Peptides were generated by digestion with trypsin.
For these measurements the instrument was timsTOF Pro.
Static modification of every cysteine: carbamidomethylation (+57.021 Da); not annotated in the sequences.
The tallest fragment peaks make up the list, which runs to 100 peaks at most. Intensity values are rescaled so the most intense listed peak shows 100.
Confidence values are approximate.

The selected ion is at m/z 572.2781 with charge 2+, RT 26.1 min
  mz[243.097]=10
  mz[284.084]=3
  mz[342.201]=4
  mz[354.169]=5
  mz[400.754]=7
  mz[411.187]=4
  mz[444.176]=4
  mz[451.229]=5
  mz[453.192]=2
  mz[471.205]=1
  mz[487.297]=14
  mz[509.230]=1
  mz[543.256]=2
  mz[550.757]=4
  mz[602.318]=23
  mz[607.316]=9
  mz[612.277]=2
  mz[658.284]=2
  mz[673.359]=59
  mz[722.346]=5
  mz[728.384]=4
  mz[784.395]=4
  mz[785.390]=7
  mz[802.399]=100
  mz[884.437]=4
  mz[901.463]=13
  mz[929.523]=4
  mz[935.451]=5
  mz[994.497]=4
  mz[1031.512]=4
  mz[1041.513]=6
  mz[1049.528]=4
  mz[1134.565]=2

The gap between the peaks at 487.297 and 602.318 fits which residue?
Here the gap is 115.021, a match for aspartate (D) with its residue mass of 115.027.

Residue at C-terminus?
R = arginine.

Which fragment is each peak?
487.297 (y4), 602.318 (y5 +D), 673.359 (y6 +A), 802.399 (y7 +E), 901.463 (y8 +V), 451.229 (y8++), 243.097 (b2 +(ac)-AE), 471.205 (b4 +VE), 784.395 (y7-H2O), 785.390 (y7-NH3), 884.437 (y8-NH3), 453.192 (b4-H2O)

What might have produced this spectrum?
(ac)-AEVEADQLAR 99%

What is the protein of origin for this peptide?
Pre-mRNA-splicing factor PRP46 (PDIGIT_LOCUS937, A0A9W4XJZ6), residues 2 to 11.